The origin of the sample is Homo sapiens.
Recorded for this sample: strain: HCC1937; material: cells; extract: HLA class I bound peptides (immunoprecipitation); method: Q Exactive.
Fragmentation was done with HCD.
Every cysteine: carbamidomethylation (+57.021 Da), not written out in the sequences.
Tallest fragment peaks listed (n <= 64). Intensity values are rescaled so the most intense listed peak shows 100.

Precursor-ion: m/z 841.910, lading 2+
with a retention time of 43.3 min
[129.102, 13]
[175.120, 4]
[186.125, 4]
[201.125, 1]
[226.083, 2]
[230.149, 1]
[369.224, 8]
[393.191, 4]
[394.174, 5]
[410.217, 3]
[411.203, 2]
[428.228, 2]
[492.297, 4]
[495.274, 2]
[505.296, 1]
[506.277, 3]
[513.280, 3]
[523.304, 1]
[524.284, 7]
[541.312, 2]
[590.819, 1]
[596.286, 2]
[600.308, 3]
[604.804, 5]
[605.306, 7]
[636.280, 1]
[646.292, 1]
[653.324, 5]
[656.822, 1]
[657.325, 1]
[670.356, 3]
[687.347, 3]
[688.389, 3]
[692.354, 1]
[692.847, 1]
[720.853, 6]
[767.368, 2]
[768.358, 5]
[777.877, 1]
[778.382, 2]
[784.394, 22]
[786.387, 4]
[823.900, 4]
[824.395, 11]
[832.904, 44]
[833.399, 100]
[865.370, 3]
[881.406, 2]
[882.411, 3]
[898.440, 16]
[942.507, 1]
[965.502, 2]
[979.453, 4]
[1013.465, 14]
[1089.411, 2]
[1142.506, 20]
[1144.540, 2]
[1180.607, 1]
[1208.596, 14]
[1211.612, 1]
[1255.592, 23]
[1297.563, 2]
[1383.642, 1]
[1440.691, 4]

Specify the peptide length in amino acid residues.
Number of residues: 16.

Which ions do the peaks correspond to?
175.120  y1
369.224  y3
513.280  y5
600.308  y6
687.347  y7
784.394  y8
898.440  y9
1013.465  y10
1142.506  y11
1255.592  y12
692.354  y13 2+
1440.691  y14
720.853  y14 2+
777.877  y15 2+
428.228  b4
541.312  b5
670.356  b6
495.274  y5-H2O
226.083  b2-NH3
410.217  b4-H2O
411.203  b4-NH3
523.304  b5-H2O
524.284  b5-NH3
653.324  b6-NH3
767.368  b7-H2O
768.358  b7-NH3
881.406  b8-H2O
882.411  b8-NH3
979.453  b9-NH3
1297.563  b13-NH3
832.904  prec-H2O 2+
833.399  prec-NH3 2+
186.125  internal-GK
778.382  y15 2+ 13C

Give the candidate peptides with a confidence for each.
#1 QNGKLEDNPSSGSPPR, confident, 99%

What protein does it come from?
CTD small phosphatase-like protein 2 (CTDSPL2, Q05D32), residues 122 to 137.

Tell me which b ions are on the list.
b4, b5 and b6.

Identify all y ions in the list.
y1, y3, y5, y6, y7, y8, y9, y10, y11, y12, y13, y14 and y15.

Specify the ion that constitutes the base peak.
m/z 833.399 is assigned as prec-NH3 2+, that is, the whole peptide after loss of ammonia.